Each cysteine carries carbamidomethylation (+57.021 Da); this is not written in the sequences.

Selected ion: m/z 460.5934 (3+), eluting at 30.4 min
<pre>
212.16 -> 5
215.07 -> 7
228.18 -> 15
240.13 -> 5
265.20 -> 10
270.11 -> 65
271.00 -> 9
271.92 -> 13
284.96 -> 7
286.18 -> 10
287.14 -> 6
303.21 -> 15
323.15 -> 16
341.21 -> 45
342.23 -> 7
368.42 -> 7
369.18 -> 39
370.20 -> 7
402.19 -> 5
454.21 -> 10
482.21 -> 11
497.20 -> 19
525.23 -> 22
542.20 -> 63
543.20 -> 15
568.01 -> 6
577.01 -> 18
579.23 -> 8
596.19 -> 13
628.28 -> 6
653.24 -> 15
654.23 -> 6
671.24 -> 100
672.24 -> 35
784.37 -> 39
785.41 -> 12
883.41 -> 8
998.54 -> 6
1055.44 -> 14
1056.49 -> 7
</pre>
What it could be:
  VKPGDVLEGT(-h2o)VQR [85%]
Formula: C60H102N18O19
Matched intensity: 61%
Cleavages seen: 9 of 12
Protein match: Small ribosomal subunit protein bS1 homolog (ypfD, P38494)
Location: 270-282
Protein's organism: Bacillus subtilis
Neutral mass: 1378.758 Da
Matched peaks:
b2	228.18
y5^2	271.92
y2	303.21
y3	402.19
b5	497.20
y5-NH3	525.23
y5	542.20
y5 M+1	543.20
y11^2	577.01
b6-NH3	579.23
b6	596.19
y6-H2O	653.24
y6	671.24
y6 M+1	672.24
y7	784.37
y7 M+1	785.41
y8	883.41
y9	998.54
y10	1055.44
y10 M+1	1056.49

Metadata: The sample under study is from Bacillus subtilis subsp. subtilis NCIB 3610 = ATCC 6051 = DSM 10. Protease: trypsin. Ion dissociation was performed by HCD. Fragment tolerance: 0.5 m/z.